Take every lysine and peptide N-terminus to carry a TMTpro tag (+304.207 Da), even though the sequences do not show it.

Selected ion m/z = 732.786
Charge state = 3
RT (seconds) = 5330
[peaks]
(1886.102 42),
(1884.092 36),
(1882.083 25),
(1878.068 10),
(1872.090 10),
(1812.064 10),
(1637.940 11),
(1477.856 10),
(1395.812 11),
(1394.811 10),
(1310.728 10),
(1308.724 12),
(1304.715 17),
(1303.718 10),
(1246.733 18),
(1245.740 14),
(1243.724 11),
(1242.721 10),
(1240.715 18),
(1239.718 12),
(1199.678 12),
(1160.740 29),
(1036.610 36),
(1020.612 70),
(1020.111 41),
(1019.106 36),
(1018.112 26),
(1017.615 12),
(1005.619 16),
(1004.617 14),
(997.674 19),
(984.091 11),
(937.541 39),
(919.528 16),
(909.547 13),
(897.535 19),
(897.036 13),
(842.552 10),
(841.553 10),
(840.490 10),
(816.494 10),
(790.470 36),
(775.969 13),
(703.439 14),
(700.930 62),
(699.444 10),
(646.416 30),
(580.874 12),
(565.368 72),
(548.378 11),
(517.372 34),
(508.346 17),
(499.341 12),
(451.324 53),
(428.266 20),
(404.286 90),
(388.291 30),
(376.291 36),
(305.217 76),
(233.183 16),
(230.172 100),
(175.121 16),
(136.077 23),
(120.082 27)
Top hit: VIEGSFVYKGGK (confident)
Theoretical neutral mass: 2195.3136 Da | Matched intensity: 48% | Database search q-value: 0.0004 | Precursor neutral mass: 2195.336 Da
Marked peaks: 404.286 (b1) | 305.217 (cleaved tag) | 565.368 (y3) | 451.324 (y1) | 937.541 (b6) | 790.470 (b5) | 1036.610 (b7) | 376.291 (a1) | 517.372 (b2) | 646.416 (b3) | 1160.740 (y5) | 120.082 (immonium F) | 136.077 (immonium Y) | 997.674 (y4) | 897.535 (y11^2 M+1) | 508.346 (y2) | 919.528 (b6-H2O) | 703.439 (b4) | 909.547 (a6) | 775.969 (y9^2) | 897.036 (y11^2) | 499.341 (y4^2) | 1199.678 (b8) | 580.874 (y5^2) | 840.490 (y10^2) | 816.494 (b9^2)

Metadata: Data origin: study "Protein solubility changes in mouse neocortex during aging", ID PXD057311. Sample origin: Mus musculus. Neocortex tissue fractions run on short gels, in-gel trypsin digestion, TMT 18-plex labelling, pooling, basic pH reverse phase fractionation, nano C18 LC-MS/MS (90 min gradient) in data-dependent HCD mode on an Orbitrap. The sample: run type: fraction series; material: neocortex; fraction: basic pH fraction 30. Proteolytic enzyme: trypsin. The instrument in this experiment was Orbitrap Exploris 480; ions were fragmented by HCD.